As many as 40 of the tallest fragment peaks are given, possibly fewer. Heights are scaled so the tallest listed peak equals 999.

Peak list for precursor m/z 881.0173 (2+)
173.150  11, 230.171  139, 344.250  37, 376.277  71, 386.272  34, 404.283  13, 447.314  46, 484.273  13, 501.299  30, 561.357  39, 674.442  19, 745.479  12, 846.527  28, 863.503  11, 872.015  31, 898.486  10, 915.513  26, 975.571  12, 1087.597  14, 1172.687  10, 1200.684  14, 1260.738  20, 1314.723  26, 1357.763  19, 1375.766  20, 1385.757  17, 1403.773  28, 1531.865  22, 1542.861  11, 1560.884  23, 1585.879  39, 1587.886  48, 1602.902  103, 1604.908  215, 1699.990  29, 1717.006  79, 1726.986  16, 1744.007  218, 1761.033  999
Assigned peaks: y1 +K(+229.16) = 376.277, y2 +A = 447.314, y3 +N = 561.357, y4 +L = 674.442, y5 +A = 745.479, y6 +T = 846.527, y7 +E = 975.571, y10 +TAL = 1260.738, y11 +D = 1375.766, b1 +(+229.16)-R = 386.272, b2 +D = 501.299, b6 = 915.513, b8 +TA = 1087.597, b9 +L = 1200.684, b10 +N = 1314.723, b11 +A = 1385.757, y11-H2O = 1357.763, b2-NH3 = 484.273, b6-NH3 = 898.486, a9 = 1172.687, prec-H2O²⁺ = 872.015, prec = 1761.033, whole tag = 230.171
Peptide: (+229.16)-RDTALETALNAK(+229.16)
Posterior probability: 0.99
PTMs: a TMT 6/10/11-plex tag on the N-terminus and a TMT 6/10/11-plex tag on K12
Calculated mass: 1760.0198 Da
Explained intensity: 65%
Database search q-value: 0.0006
Protein: SWI/SNF-related matrix-associated actin-dependent regulator of chromatin subfamily A member 4 (SMARCA4, P51532)
Protein's organism: Homo sapiens
Precursor neutral mass: 1760.020 Da

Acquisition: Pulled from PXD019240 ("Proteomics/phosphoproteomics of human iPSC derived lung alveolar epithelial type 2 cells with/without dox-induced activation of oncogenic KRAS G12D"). Material from Homo sapiens was analysed. Digestion protease: trypsin. For these measurements the instrument was Q Exactive HF-X. Where isotope peaks gave a fragment's charge, it was converted to its singly charged m/z.